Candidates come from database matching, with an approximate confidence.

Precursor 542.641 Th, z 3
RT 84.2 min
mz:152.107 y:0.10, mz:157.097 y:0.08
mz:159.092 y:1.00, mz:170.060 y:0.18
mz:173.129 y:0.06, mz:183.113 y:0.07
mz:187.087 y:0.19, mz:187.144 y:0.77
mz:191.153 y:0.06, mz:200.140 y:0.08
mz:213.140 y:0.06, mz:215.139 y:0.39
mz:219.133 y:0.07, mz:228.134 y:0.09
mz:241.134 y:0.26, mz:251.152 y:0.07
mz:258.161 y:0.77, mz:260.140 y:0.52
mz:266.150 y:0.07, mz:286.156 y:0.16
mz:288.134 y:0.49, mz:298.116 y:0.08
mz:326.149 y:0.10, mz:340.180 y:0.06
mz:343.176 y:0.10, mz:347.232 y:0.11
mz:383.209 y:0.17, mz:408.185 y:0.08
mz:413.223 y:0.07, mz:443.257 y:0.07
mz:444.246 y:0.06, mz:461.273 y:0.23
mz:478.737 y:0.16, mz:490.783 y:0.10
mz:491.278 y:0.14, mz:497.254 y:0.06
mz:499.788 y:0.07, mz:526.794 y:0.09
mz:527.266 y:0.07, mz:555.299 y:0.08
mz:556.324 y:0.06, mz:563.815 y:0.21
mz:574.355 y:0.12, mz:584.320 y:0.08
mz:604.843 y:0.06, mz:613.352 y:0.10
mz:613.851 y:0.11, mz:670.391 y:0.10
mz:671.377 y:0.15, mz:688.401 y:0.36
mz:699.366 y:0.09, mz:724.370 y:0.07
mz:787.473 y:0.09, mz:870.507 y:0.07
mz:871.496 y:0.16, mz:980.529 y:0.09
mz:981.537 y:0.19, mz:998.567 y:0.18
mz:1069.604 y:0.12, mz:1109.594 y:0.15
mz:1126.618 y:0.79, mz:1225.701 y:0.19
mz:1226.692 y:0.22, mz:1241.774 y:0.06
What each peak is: {"157.097": "internal VG", "159.092": "W immonium", "183.113": "internal T[Dehydrated]V", "187.144": "a2", "200.140": "internal NI-CO", "215.139": "b2", "228.134": "internal NI", "258.161": "internal WV-CO", "260.140": "internal TW-CO", "286.156": "internal WV", "288.134": "internal TW", "343.176": "internal WVG", "347.232": "y3", "383.209": "b3-H2O", "443.257": "y4-H2O", "444.246": "y4-NH3", "461.273": "y4", "490.783": "y9-H2O 2+", "491.278": "y9-NH3 2+", "499.788": "y9 2+", "526.794": "y10-NH3 2+", "555.299": "y11-NH3 2+", "563.815": "y11 2+", "574.355": "y5", "604.843": "y12-NH3 2+", "613.352": "y12 2+", "613.851": "y12 2+ isotope", "670.391": "y6-H2O", "671.377": "y6-NH3", "688.401": "y6", "787.473": "y7", "870.507": "y8", "981.537": "y9-NH3", "998.567": "y9", "1069.604": "y10", "1109.594": "y11-NH3", "1126.618": "y11", "1225.701": "y12"}
Potential peptides:
1. ITWVGAQT[Dehydrated]VNINTVK - good
Chemical formula: C74H120N20O21 | Theoretical neutral mass: 1624.8937 Da | Bonds covered: 11 of 14 | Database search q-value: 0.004 | Source protein: SEA domain-containing protein (RvY_16129-2, A0A1D1VXD7) | Residues: 439-453 | Residues the ladder does not order: I1-T2, T13-K15

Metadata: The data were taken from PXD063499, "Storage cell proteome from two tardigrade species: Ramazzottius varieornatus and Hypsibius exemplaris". The study's record names Ramazzottius varieornatus and Hypsibius exemplaris. Conditions of this sample: material: storage cells; treatment: starved 48 h. Digestion of the proteins employed trypsin. Spectra were acquired by HCD fragmentation; the instrument was Orbitrap Exploris 480.